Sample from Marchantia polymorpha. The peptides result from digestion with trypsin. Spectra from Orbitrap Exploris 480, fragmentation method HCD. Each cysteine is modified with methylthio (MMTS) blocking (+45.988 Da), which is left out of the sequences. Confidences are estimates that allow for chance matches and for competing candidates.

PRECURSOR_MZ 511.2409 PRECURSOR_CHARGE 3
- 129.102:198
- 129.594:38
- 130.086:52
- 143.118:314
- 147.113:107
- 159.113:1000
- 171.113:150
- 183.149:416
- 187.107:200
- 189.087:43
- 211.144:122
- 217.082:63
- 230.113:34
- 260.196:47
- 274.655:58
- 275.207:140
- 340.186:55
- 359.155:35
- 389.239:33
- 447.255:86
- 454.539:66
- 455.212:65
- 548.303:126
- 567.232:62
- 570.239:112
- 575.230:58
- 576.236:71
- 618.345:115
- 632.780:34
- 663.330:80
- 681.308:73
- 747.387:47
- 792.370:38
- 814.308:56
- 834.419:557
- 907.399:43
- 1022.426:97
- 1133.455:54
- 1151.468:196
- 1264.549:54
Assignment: VAPIEDDEDTGDKK
Assignment confidence: near certain
Mods: none; Chemical formula: C63H102N16O28; Share of listed intensity explained: 49%; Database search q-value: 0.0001
Assignments:
a2 143.118
y3-NH3++ 187.107
y1-H2O 129.102
y10 1151.468
b2 171.113
y2 275.207
y5 548.303
internal-PIEDD 570.239
y1 147.113
y9 1022.426
y4 447.255
y6 663.330
y12++ 681.308
y10++ 576.236
y12+++ 454.539
internal-PIED 455.212
y10-H2O++ 567.232
y5++ 274.655
internal-PIE 340.186
y10-H2O 1133.455
y11 1264.549
y1-NH3 130.086
y8 907.399
y2-NH3++ 129.594
y7 792.370
y11++ 632.780
Likely interfering peptide: SVSETQELK (2+, m/z 510.76): y2 260.196, y3 389.239, y5 618.345, y6 747.387, y7 834.419